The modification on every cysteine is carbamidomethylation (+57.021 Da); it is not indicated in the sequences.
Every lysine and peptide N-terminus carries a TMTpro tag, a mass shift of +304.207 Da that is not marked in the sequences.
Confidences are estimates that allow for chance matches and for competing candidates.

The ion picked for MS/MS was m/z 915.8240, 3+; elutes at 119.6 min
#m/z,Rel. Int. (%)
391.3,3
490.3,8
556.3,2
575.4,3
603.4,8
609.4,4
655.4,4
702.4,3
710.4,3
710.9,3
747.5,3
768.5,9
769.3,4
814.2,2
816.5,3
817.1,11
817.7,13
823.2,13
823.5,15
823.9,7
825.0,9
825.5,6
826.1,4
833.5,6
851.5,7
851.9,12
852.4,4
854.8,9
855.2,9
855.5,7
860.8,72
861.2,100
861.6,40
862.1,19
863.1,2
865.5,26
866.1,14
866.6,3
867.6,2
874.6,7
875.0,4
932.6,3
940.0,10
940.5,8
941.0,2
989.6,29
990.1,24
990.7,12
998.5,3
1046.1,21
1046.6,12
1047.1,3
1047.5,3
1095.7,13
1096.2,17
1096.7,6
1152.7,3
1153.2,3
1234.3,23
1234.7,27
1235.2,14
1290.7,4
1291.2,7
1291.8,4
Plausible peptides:
  ITDLIEDLDSQTVMVLVNYIF (prob. 90%)
Modified residues: only the fixed ones
Elemental formula: C119[13C]7H202N24[15N]2O39S
Intensity explained: 26%
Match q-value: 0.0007
Neutral mass: 2744.450 Da
Residues whose order the peaks leave open: I1-I5, E6-T12, V13-M14, N18-Y19, I20-F21
Fragment annotation: 768.5 (y6) | 769.3 (y6 isotope) | 825.0 (b12++) | 860.8 (b5) | 940.0 (b14++) | 989.6 (b15++ or b6) | 1046.1 (b16++) | 1095.7 (b17++) | 1234.3 (b19++)

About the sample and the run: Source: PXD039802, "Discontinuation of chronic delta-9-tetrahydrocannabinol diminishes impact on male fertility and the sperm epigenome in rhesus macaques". The analysed material came from Macaca mulatta. The sample: run type: fraction series; material: seminal fluid; mixed conditions: pre-THC, moderate THC, heavy THC and post-discontinuation samples plus pooled reference. For digestion, trypsin was used. The measurements were made on Orbitrap Fusion. Fragment m/z values are accurate only to about 0.5.